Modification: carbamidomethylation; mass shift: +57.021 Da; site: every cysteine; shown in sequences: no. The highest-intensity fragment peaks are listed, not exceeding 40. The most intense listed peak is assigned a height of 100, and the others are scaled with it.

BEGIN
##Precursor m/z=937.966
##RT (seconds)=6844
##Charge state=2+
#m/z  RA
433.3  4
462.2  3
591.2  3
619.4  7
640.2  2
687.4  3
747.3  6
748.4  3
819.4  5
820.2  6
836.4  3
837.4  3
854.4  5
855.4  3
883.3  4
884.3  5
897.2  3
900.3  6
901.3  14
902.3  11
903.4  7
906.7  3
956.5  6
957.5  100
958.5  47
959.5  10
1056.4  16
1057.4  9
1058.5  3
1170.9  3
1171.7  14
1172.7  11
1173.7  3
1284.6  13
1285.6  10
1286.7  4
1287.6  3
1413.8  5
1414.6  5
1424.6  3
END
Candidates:
- M[+15.9949]ENAELDVPIQSVFTR[+10.0083]	confident, 99%
Modified residues: oxidation on M1 and a heavy SILAC label on R16 | Elemental formula: C74[13C]6H129N17[15N]4O28S | Monoisotopic mass: 1873.9119 Da | Backbone bonds with an ion: 8 of 15 | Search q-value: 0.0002 | From protein: Thrombospondin-1 (THBS1, P07996) | Protein's organism: Homo sapiens | Order not fixed by the main ion series: M1-A4, P9-I10, S12-V13, F14-R16
Peak labels: 433.3 y3, 462.2 b4, 591.2 b5, 619.4 y5, 687.4 b6-NH3, 747.3 y6, 748.4 y6 isotope, 819.4 b7, 900.3 b8-H2O, 901.3 b8-NH3, 957.5 y8, 958.5 y8 isotope, 1056.4 y9, 1057.4 y9 isotope, 1171.7 y10, 1172.7 y10 isotope, 1284.6 y11, 1285.6 y11 isotope, 1413.8 y12, 1424.6 b13-H2O

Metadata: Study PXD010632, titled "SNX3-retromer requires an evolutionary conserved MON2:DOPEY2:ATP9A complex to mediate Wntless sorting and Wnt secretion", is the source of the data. The sample under study is from Homo sapiens. Sample conditions: strain: RPE-1; material: cell lysate; extract: GFP nanotrap immunoprecipitation; silac channels: GFP (light), GFP-SNX3 (medium), GFP-SNX12 (heavy). Protease for the digest: trypsin. Spectra were acquired by CID fragmentation; the instrument was LTQ Orbitrap Velos. MS2 resolution: low (0.5 m/z tolerance).